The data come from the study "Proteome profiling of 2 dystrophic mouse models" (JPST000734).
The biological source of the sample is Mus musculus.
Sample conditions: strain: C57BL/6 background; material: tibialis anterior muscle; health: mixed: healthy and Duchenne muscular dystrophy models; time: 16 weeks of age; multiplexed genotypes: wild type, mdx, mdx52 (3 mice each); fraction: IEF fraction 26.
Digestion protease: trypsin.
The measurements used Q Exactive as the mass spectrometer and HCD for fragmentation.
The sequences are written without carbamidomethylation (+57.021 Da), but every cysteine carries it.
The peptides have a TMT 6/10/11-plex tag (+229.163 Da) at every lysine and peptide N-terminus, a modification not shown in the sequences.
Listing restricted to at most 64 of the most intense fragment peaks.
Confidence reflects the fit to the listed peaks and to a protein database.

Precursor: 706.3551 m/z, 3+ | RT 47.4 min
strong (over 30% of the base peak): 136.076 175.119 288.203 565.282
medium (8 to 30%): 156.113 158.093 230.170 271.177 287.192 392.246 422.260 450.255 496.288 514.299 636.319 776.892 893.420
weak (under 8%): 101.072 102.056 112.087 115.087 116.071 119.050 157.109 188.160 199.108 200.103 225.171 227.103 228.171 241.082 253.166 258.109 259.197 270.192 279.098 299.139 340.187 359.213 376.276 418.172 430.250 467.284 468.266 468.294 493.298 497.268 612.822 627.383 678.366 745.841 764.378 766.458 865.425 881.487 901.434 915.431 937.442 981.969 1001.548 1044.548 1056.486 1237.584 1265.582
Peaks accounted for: [(101.07, "imm. Q"), (102.06, "imm. E"), (112.09, "imm. R-NH3"), (136.08, "imm. Y"), (157.11, "y1-H2O"), (158.09, "y1-NH3"), (175.12, "y1"), (199.11, "PE-CO internal"), (200.10, "AQ internal"), (227.10, "PE internal"), (230.17, "cleaved tag"), (258.11, "QE internal"), (259.20, "a1"), (270.19, "y2-H2O"), (271.18, "y2-NH3"), (279.10, "YN[+0.9840] internal"), (287.19, "b1"), (288.20, "y2"), (340.19, "IPE internal"), (392.25, "y6++"), (422.26, "a2"), (450.26, "b2"), (496.29, "y4-H2O"), (497.27, "y4-NH3"), (514.30, "y4"), (565.28, "b3"), (612.82, "y9++"), (627.38, "y5"), (636.32, "b4"), (745.84, "b10++"), (764.38, "b5"), (766.46, "y6-NH3"), (776.89, "y12++"), (865.43, "a6"), (881.49, "y7-NH3"), (893.42, "b6"), (915.43, "b13++"), (1044.55, "y8-NH3"), (1056.49, "b7")]
Sequence: GYN[+0.9840]AQEYYDRIPELR (secure, 99%)
Monoisotopic mass: 2116.0428 Da; Precursor error: +0.3 ppm; Share of listed intensity explained: 83%; Bonds covered: 12 of 14; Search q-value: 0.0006